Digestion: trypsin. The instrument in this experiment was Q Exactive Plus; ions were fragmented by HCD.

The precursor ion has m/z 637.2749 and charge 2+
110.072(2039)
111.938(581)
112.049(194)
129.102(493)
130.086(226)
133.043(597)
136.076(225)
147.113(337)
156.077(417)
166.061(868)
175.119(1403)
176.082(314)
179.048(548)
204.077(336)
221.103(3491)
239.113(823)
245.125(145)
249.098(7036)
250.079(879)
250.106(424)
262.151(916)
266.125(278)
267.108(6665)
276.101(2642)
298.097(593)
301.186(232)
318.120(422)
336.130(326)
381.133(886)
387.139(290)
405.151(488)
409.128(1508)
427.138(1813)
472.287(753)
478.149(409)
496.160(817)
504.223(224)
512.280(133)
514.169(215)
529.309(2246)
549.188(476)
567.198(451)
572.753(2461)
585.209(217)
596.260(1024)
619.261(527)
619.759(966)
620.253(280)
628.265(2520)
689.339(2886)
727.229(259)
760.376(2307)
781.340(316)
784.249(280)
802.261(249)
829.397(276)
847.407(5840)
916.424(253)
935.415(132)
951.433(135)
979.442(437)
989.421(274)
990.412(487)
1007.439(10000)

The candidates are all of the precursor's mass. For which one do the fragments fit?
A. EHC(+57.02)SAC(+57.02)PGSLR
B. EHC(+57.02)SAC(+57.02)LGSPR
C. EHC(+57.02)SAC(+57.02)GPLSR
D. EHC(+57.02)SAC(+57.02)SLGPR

EHC(+57.02)SAC(+57.02)GPLSR (C).

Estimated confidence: 99%
Marked peaks: 110.072 -> Imm-H | 133.043 -> Imm-C(cam) | 175.119 -> y1 | 239.113 -> a2 | 245.125 -> y2-NH3 | 249.098 -> b2-H2O | 262.151 -> y2 | 267.108 -> b2 | 298.097 -> internal-HC(+57.02) | 409.128 -> b3-H2O | 427.138 -> b3 | 472.287 -> y4 | 496.160 -> b4-H2O | 504.223 -> y9++ | 512.280 -> y5-NH3 | 514.169 -> b4 | 529.309 -> y5 | 567.198 -> b5-H2O | 572.753 -> y10++ | 585.209 -> b5 | 628.265 -> prec-H2O++ | 689.339 -> y6 | 727.229 -> b6-H2O | 760.376 -> y7 | 784.249 -> b7-H2O | 802.261 -> b7 | 829.397 -> y8-H2O | 847.407 -> y8 | 989.421 -> y9-H2O | 990.412 -> y9-NH3 | 1007.439 -> y9